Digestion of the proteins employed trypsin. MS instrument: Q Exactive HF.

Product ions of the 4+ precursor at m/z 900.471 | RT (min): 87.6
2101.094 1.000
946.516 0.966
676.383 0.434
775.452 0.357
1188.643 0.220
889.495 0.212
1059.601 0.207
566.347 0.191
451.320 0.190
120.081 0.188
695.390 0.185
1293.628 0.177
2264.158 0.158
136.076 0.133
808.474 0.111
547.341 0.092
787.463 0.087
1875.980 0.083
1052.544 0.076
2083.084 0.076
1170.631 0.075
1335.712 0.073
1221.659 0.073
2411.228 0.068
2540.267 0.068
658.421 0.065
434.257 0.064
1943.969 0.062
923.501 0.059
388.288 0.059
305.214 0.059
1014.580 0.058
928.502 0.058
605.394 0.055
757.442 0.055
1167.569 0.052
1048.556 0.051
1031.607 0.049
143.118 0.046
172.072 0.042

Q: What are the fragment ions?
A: {"y1+": 451.320, "y2+": 566.347, "y3+": 695.390, "y4+": 808.474, "y5+": 923.501, "y6+": 1052.544, "y7+": 1167.569, "y10+": 1875.980, "y12+": 2101.094, "y13+": 2264.158, "y14+": 2411.228, "y15+": 2540.267, "b1+": 434.257, "b2+": 547.341, "b3+": 676.383, "b4+": 775.452, "b5+": 889.495, "b6+": 946.516, "b7+": 1059.601, "b8+": 1188.643, "b9+": 1335.712, "y12-H2O+": 2083.084, "b4-H2O+": 757.442, "b6-H2O+": 928.502, "b8-H2O+": 1170.631, "a7+": 1031.607, "internal NG": 172.072, "internal PQK[TMTpro]": 658.421, "internal PQK[TMTpro]E": 787.463, "immonium F": 120.081, "immonium Y": 136.076, "whole tag": 305.214}

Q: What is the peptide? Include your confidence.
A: [TMTpro]-ELEVNGIEFYPQK[TMTpro]EFDEDLEDK[TMTpro] [confident, 99%]

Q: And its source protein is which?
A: Neuronal-specific septin-3 (Septin3, Q9WU34), residues 227 to 248 (shared; other genes: 1).

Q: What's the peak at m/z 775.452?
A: The ion b4+ accounts for m/z 775.452: the first 4 residues (ELEV), charge 1+.